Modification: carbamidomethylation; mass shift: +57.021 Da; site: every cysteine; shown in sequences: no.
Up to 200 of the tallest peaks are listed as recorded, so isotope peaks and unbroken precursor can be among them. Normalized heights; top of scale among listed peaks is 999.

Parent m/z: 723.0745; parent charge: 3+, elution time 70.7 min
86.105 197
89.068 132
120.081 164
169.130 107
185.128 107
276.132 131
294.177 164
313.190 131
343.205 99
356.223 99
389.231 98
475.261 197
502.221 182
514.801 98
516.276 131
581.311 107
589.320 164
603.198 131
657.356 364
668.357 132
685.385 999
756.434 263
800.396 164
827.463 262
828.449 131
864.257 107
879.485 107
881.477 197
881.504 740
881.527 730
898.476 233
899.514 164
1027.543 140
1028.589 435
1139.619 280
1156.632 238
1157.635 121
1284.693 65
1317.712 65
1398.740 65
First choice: PIEGFLVAAIQFPVPIVNSR, 90%
PTMs: none
Share of listed intensity explained: 39%
Protein: Formamidase (amiF, O25836)
Protein positions: 10-29
Fragment ions: y4 475.261; y6++ +PI 343.205; y8 +PV 881.527; y9 +F 1028.589; y9++ 514.801; y10 +Q 1156.632; b6 657.356; b7 +V 756.434; b8 +A 827.463; y10-NH3 1139.619; immonium F 120.081; y10 13C 1157.635

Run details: Conditions of this sample: organism: Helicobacter pylori. Protease for the digest: trypsin.